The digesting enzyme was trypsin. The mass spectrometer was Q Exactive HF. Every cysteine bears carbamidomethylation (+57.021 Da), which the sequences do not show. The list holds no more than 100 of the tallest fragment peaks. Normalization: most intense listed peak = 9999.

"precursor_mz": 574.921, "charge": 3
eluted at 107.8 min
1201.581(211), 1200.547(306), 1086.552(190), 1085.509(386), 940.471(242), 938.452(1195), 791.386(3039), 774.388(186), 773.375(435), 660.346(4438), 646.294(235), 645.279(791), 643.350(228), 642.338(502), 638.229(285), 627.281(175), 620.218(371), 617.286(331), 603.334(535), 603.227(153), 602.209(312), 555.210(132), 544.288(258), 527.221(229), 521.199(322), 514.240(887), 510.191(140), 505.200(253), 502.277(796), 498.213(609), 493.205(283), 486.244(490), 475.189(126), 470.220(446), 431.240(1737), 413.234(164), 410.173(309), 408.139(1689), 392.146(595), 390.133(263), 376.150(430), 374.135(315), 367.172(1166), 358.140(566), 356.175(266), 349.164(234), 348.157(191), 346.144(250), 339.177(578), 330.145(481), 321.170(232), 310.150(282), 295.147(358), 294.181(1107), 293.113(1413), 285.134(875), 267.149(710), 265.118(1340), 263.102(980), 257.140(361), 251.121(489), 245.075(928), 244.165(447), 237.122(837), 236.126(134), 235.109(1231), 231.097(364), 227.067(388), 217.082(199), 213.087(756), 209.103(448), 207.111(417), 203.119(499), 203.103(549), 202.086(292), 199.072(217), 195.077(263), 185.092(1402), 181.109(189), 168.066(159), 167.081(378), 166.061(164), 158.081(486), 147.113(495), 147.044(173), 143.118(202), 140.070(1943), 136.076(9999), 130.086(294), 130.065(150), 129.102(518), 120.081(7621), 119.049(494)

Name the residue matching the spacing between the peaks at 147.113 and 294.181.
The residue matching the gap of 147.068 is phenylalanine (F), residue mass 147.068.

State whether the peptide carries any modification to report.
No modifications to list.

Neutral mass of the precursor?
Neutral mass = 3 × (m/z − 1.00728) = 1721.741 Da.

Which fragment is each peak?
120.081: imm. F
129.102: y1-H2O
130.086: y1-NH3
136.076: imm. Y
147.113: y1
181.109: internal AH-CO
203.103: a2
209.103: internal AH
213.087: b2-H2O
217.082: internal ED-CO
227.067: internal ED-H2O
231.097: b2
235.109: internal DF-CO
237.122: internal TY-CO
245.075: internal ED
257.140: internal HF-CO
263.102: internal DF
265.118: internal TY
285.134: internal HF
293.113: internal YE
294.181: y2
310.150: internal TAH
367.172: internal GTAH
374.135: internal EDF-H2O
376.150: b3-H2O
392.146: internal EDF
408.139: internal YED
410.173: internal DFF
431.240: y3
502.277: y4
555.210: internal YEDF
620.218: b5-H2O
638.229: b5
642.338: y6-H2O
660.346: y6
773.375: y7-H2O
791.386: y7
938.452: y8
1200.547: y10

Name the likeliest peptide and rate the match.
ETYEDFFMGTAHFK, 99%

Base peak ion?
The m/z 136.076 peak is imm. Y, meaning the immonium ion of tyrosine.

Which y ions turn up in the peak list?
y1, y2, y3, y4, y6, y7, y8 and y10.

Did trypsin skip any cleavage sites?
It has none.